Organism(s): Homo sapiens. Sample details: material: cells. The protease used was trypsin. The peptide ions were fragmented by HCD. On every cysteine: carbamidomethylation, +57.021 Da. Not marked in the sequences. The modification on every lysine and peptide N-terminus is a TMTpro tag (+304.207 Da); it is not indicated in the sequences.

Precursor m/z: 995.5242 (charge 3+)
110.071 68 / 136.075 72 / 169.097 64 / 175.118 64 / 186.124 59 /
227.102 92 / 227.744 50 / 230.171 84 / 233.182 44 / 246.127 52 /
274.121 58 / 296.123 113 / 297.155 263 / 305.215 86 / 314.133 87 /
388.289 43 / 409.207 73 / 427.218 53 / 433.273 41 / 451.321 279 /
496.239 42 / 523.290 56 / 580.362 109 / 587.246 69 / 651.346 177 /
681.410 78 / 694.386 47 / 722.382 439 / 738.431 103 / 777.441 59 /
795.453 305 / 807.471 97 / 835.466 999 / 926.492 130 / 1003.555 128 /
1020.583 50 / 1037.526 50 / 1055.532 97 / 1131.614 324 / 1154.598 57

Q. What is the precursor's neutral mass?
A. Multiplying (m/z − 1.00728) by 3 gives a neutral mass of 2983.551 Da.

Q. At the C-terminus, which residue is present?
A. Residue: lysine (K).

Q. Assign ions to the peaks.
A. 451.321 y(1); 580.362 y(2); 681.410 y(3); 738.431 y(4); 795.453 y(5); 926.492 y(6); 1055.532 y(7); 1154.598 y(8); 523.290 b(2); 651.346 b(3); 722.382 b(4); 835.466 b(5); 1003.555 b(7); 1131.614 b(8); 777.441 y(5)-H2O; 1037.526 y(7)-H2O; 694.386 a(4); 807.471 a(5); 169.097 int. PA; 227.102 int. PE; 246.127 int. LC-CO; 274.121 int. LC; 296.123 int. PES-H2O; 297.155 int. PAQ; 314.133 int. PES; 427.218 int. PESL; 587.246 int. PESLC; 305.215 intact tag

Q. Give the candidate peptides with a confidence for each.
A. SMQALPAQPESLCIVEMGGTEK (confidence 0.90)

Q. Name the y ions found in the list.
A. y1, y2, y3, y4, y5, y6, y7 and y8.

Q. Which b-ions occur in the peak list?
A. b2, b3, b4, b5, b7 and b8.

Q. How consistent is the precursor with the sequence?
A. We calculate m/z 995.5177, so the error is +6.5 ppm.

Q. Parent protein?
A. Splicing factor 3B subunit 3 (SF3B3, Q15393), residues 629 to 650.